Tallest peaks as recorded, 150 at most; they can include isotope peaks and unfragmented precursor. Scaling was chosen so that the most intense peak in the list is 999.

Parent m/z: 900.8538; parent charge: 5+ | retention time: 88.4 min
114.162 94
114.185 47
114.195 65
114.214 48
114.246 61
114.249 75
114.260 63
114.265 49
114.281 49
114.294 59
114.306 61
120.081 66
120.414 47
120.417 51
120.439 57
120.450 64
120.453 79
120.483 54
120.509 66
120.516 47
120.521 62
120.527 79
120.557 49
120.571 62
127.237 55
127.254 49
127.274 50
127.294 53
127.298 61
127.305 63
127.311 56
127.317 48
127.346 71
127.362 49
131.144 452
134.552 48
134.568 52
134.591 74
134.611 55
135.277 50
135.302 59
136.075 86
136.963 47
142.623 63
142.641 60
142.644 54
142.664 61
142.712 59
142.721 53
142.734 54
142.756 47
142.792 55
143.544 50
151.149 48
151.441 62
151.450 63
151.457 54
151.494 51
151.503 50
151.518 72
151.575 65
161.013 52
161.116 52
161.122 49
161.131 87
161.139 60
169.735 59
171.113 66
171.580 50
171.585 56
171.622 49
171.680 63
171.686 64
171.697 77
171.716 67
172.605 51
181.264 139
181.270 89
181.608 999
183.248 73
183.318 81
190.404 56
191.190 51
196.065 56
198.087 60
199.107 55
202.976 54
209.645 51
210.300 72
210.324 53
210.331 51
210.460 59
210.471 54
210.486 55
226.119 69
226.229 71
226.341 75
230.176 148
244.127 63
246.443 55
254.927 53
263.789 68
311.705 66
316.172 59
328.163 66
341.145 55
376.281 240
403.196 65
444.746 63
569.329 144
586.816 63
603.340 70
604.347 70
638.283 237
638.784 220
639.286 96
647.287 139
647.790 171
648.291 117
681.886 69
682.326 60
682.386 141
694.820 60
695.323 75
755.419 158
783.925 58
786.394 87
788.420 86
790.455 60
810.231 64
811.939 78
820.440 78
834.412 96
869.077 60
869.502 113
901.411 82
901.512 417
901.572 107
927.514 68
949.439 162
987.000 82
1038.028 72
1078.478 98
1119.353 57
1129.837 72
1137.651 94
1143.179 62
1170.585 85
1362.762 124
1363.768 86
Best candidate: (tmt)-MIEAC(cam)DENTIGVVPTFGVTYTGNYEFPQPLHDALDK(tmt) [probable]
Mods: a TMT 6/10/11-plex tag on the N-terminus, carbamidomethylation on C5 and a TMT 6/10/11-plex tag on K36; Formula: C196[13C]8H309N45[15N]2O63S2; Precursor error: +5.7 ppm; Bond coverage: 11 of 35; Measured neutral mass: 4499.233 Da; Order not fixed by the main ion series: M1-E3, A4-C5, N8-T21, G22-E25, P27-Q28, P29-L30, D32-D35
Identified fragments:
m/z 376.281: y1+
m/z 790.455: y5+
m/z 927.514: y6+
m/z 1137.651: y8+
m/z 569.329: y8++
m/z 1362.762: y10+
m/z 681.886: y10++
m/z 755.419: y11++
m/z 987.000: y15++
m/z 603.340: b3+
m/z 834.412: b5+
m/z 949.439: b6+
m/z 1078.478: b7+
m/z 120.081: immonium F
m/z 136.075: immonium Y
m/z 131.144: tag reporter
m/z 1363.768: y10+ isotope

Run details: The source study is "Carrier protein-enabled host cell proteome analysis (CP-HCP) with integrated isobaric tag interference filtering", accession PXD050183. Taxonomy: Escherichia coli. Recorded for this sample: strain: DH5-alpha; material: cell lysate digest; medium: LB broth. Digestion of the proteins employed trypsin. Instrument used: Orbitrap Fusion. Fragmentation used: HCD.